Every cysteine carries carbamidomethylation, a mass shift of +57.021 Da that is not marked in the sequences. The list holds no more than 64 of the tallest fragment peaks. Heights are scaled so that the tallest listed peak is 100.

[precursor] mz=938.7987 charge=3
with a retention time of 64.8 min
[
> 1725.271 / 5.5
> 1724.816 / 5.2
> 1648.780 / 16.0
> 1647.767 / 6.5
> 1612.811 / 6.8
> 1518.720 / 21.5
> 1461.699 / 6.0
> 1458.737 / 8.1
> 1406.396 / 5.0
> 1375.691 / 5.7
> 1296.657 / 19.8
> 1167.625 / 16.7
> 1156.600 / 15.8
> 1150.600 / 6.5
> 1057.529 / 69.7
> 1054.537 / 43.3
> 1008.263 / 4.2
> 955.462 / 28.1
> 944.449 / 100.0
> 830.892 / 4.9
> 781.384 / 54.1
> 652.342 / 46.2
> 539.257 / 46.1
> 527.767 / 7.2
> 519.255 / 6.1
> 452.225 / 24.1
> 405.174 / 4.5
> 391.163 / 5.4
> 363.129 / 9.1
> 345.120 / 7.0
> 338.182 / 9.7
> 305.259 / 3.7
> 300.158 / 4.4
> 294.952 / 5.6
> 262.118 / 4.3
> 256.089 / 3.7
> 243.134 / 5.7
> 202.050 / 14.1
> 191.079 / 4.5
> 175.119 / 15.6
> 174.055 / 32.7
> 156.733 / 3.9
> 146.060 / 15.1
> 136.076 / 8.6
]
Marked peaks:
| m/z | ion |
|---|---|
| 175.119 | y1 +R |
| 338.182 | y2 +Y |
| 452.225 | y3 +N |
| 539.257 | y4 +S |
| 652.342 | y5 +L |
| 781.384 | y6 +E |
| 944.449 | y7 +Y |
| 1057.529 | y8 +L |
| 1156.600 | y9 +V |
| 1461.699 | y11 +SW(diox) |
| 1518.720 | y12 +G |
| 1647.767 | y13 +E |
| 262.118 | b2 +FN |
| 391.163 | b3 +E |
| 955.462 | b8 |
| 1054.537 | b9 +V |
| 527.767 | b9^2 |
| 1296.657 | b11 +LE |
| 519.255 | b9-17^2 |
| 243.134 | int EI |
| 345.120 | int GSW(diox)-18 |
| 363.129 | int GSW(diox) |
| 405.174 | int SW(diox)V |
| 136.076 | imm(Y) |
Putative peptide: FNEIHSLNVLEGSW(diox)VLYELSNYR, probability 90%
Modified residues: dioxidation on W14
Monoisotopic mass: 2813.3661 Da
Error: +2.9 ppm
Explained intensity: 77%
Protein match: Gamma-crystallin D (CRYGD, P07320)
Protein positions: 118-140
Organism: Homo sapiens
Measured neutral mass: 2813.374 Da
Order taken from the database: F1-N2, I4-N8, S13-W14

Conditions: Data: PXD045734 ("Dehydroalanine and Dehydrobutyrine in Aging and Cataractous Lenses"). The sample analysed here came from Homo sapiens. Sample details: material: lens fiber cells; extract: urea-insoluble fraction; lens region: cortex. Digest: trypsin. Instrument: Q Exactive (fragmentation by HCD).